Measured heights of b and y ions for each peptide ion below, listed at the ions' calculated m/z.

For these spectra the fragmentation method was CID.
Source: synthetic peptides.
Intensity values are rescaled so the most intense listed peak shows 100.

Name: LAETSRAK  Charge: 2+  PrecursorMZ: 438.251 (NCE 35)
{147.113, 11} "y1"
{185.128, 46} "b2"
{218.150, 5} "y2"
{231.145, 5} "y4(2+)"
{281.669, 5} "y5(2+)"
{314.171, 14} "b3"
{329.680, 5} "b6(2+)"
{346.190, 62} "y6(2+)"
{365.198, 8} "b7(2+)"
{374.251, 30} "y3"
{381.709, 95} "y7(2+)"
{415.219, 11} "b4"
{461.283, 30} "y4"
{502.251, 8} "b5"
{562.331, 70} "y5"
{658.352, 11} "b6"
{691.373, 100} "y6"
{729.389, 22} "b7"
{762.410, 22} "y7"

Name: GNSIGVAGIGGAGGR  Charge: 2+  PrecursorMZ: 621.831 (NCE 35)
{232.140, 2} "y2"
{259.104, 3} "b3"
{289.162, 8} "y3"
{294.167, 2} "y7(2+)"
{322.677, 2} "y8(2+)"
{360.199, 6} "y4"
{372.188, 4} "b4"
{417.220, 31} "y5"
{429.209, 1} "b5"
{436.241, 2} "y11(2+)"
{474.242, 81} "y6"
{492.783, 25} "y12(2+)"
{528.278, 11} "b6"
{536.299, 11} "y13(2+)"
{587.326, 17} "y7"
{593.320, 2} "y14(2+)"
{599.315, 9} "b7"
{644.347, 100} "y8"
{656.336, 3} "b8"
{715.385, 98} "y9"
{769.420, 21} "b9"
{814.453, 15} "y10"
{826.442, 14} "b10"
{871.474, 78} "y11"
{883.463, 3} "b11"
{954.500, 7} "b12"
{984.559, 6} "y12"
{1011.522, 3} "b13"
{1068.543, 1} "b14"
{1071.591, 1} "y13"

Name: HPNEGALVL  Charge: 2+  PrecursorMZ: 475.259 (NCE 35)
{231.170, 7} "y2"
{235.119, 2} "b2"
{344.254, 5} "y3"
{360.177, 9} "b7(2+)"
{409.711, 100} "b8(2+)"
{606.263, 3} "b6"
{715.398, 2} "y7"
{719.347, 25} "b7"
{818.416, 14} "b8"

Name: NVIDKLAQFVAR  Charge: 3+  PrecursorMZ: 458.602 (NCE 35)
{173.116, 2} "y3(2+)"
{175.119, 9} "y1"
{214.119, 10} "b2"
{246.156, 42} "y2"
{246.650, 11} "y4(2+)"
{285.666, 6} "b5(2+)"
{310.679, 23} "y5(2+)"
{327.203, 40} "b3"
{342.208, 11} "b6(2+)"
{345.224, 100} "y3"
{346.198, 37} "y6(2+)"
{377.727, 47} "b7(2+)"
{402.740, 10} "y7(2+)"
{441.756, 61} "b8(2+)"
{442.230, 20} "b4"
{466.787, 1} "y8(2+)"
{492.293, 77} "y4"
{515.290, 24} "b9(2+)"
{524.301, 19} "y9(2+)"
{564.824, 9} "b10(2+)"
{570.325, 4} "b5"
{580.843, 4} "y10(2+)"
{600.343, 4} "b11(2+)"
{620.352, 44} "y5"
{630.377, 41} "y11(2+)"
{683.409, 17} "b6"
{691.389, 7} "y6"
{754.446, 17} "b7"
{804.473, 8} "y7"
{882.504, 5} "b8"

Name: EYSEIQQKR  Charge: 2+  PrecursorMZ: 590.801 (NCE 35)
{303.214, 18} "y2"
{336.711, 18} "y5(2+)"
{431.272, 36} "y3"
{444.749, 100} "y7(2+)"
{509.188, 9} "b4"
{526.280, 73} "y8(2+)"
{559.331, 82} "y4"
{672.415, 55} "y5"
{801.458, 27} "y6"
{888.490, 64} "y7"

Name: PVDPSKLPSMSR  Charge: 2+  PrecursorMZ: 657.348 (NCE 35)
{197.128, 2} "b2"
{312.155, 42} "b3"
{345.684, 7} "y6(2+)"
{409.208, 7} "b4"
{453.247, 7} "y8(2+)"
{461.256, 2} "b9(2+)"
{480.223, 7} "y4"
{496.240, 4} "b5"
{501.774, 100} "y9(2+)"
{526.776, 4} "b10(2+)"
{559.287, 73} "y10(2+)"
{570.292, 4} "b11(2+)"
{577.276, 80} "y5"
{608.821, 13} "y11(2+)"
{690.360, 47} "y6"
{737.419, 13} "b7"
{818.455, 11} "y7"
{905.487, 9} "y8"
{1002.540, 96} "y9"
{1052.544, 7} "b10"
{1117.567, 18} "y10"
{1139.577, 4} "b11"

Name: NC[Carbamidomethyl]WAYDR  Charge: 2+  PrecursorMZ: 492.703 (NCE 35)
{175.119, 4} "y1"
{275.081, 43} "b2"
{290.146, 7} "y2"
{435.682, 21} "y6(2+)"
{453.209, 28} "y3"
{461.160, 21} "b3"
{524.246, 44} "y4"
{532.197, 11} "b4"
{695.261, 2} "b5"
{710.326, 100} "y5"
{810.288, 3} "b6"

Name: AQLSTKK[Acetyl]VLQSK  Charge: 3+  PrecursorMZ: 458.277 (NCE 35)
{200.103, 13} "b2"
{313.187, 4} "b3"
{372.734, 1} "y6(2+)"
{400.219, 2} "b4"
{436.782, 2} "y7(2+)"
{449.771, 4} "b8(2+)"
{475.287, 4} "y4"
{487.306, 2} "y8(2+)"
{530.822, 29} "y9(2+)"
{574.356, 2} "y5"
{587.364, 100} "y10(2+)"
{651.393, 1} "y11(2+)"

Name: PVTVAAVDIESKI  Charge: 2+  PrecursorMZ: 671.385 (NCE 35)
{197.128, 7} "b2"
{260.197, 6} "y2"
{298.176, 20} "b3"
{347.229, 17} "y3"
{397.245, 17} "b4"
{468.282, 24} "b5"
{476.271, 17} "y4"
{522.800, 5} "y10(2+)"
{539.319, 42} "b6"
{573.324, 76} "y11(2+)"
{589.356, 23} "y5"
{605.838, 29} "b12(2+)"
{638.387, 97} "b7"
{704.383, 49} "y6"
{753.414, 22} "b8"
{803.451, 48} "y7"
{866.498, 17} "b9"
{874.488, 84} "y8"
{945.525, 91} "y9"
{995.541, 29} "b10"
{1044.594, 31} "y10"
{1082.573, 31} "b11"
{1145.641, 100} "y11"
{1210.668, 13} "b12"
{1244.710, 4} "y12"

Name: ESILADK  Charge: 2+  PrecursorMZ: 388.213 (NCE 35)
{147.113, 2} "y1"
{262.140, 49} "y2"
{280.176, 4} "y5(2+)"
{333.177, 100} "y3"
{446.261, 31} "y4"
{559.345, 4} "y5"

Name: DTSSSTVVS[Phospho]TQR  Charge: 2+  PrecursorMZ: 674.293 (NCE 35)
{217.082, 4} "b2"
{303.178, 11} "y2"
{304.114, 4} "b3"
{391.146, 5} "b4"
{404.225, 14} "y3"
{478.178, 3} "b5"
{479.224, 3} "y8(2+)"
{522.740, 3} "y9(2+)"
{566.256, 21} "y10(2+)"
{571.224, 100} "y4"
{579.226, 18} "b6"
{616.780, 46} "y11(2+)"
{678.294, 4} "b7"
{769.360, 24} "y6"
{777.362, 37} "b8"
{870.408, 28} "y7"
{944.361, 1} "b9"
{957.440, 17} "y8"
{1044.472, 11} "y9"
{1045.409, 5} "b10"
{1131.504, 4} "y10"
{1173.467, 3} "b11"

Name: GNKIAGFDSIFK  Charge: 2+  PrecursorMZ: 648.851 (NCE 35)
{271.158, 5} "b6(2+)"
{294.181, 7} "y2"
{300.167, 20} "b3"
{378.700, 2} "y6(2+)"
{402.206, 1} "b8(2+)"
{407.265, 7} "y3"
{413.251, 42} "b4"
{442.729, 1} "y8(2+)"
{445.722, 1} "b9(2+)"
{484.288, 31} "b5"
{494.297, 12} "y4"
{499.271, 1} "y9(2+)"
{502.264, 2} "b10(2+)"
{541.309, 5} "b6"
{563.319, 4} "y10(2+)"
{575.798, 4} "b11(2+)"
{609.324, 14} "y5"
{620.340, 24} "y11(2+)"
{688.378, 8} "b7"
{756.393, 9} "y6"
{803.405, 8} "b8"
{813.414, 63} "y7"
{884.451, 100} "y8"
{890.437, 3} "b9"
{997.535, 67} "y9"
{1003.521, 9} "b10"
{1150.589, 8} "b11"

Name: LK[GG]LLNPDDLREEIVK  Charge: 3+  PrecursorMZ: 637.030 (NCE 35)
{246.181, 2} "y2"
{356.229, 12} "b2"
{359.265, 2} "y3"
{443.771, 28} "y7(2+)"
{469.313, 10} "b3"
{488.308, 2} "y4"
{501.285, 13} "y8(2+)"
{558.798, 1} "y9(2+)"
{582.397, 4} "b4"
{607.325, 15} "y10(2+)"
{617.350, 1} "y5"
{664.346, 14} "y11(2+)"
{696.440, 4} "b5"
{711.391, 2} "b11(2+)"
{720.888, 28} "y12(2+)"
{775.912, 8} "b12(2+)"
{777.430, 100} "y13(2+)"
{832.454, 12} "b13(2+)"
{881.989, 6} "b14(2+)"
{886.536, 2} "y7"
{898.499, 9} "y14(2+)"
{908.520, 3} "b7"
{1001.563, 1} "y8"
{1023.547, 6} "b8"
{1213.642, 1} "y10"

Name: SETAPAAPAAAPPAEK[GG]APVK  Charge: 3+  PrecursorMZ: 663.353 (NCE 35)
{217.082, 2} "b2"
{318.130, 2} "b3"
{343.234, 2} "y3"
{389.167, 5} "b4"
{525.801, 22} "y9(2+)"
{561.319, 1} "y10(2+)"
{628.294, 2} "b7"
{680.883, 4} "y13(2+)"
{716.401, 2} "y14(2+)"
{751.920, 2} "y15(2+)"
{800.446, 100} "y16(2+)"
{835.965, 12} "y17(2+)"
{886.489, 17} "y18(2+)"
{921.473, 2} "b19(2+)"
{938.458, 2} "b11"
{953.541, 2} "y8"
{1050.594, 4} "y9"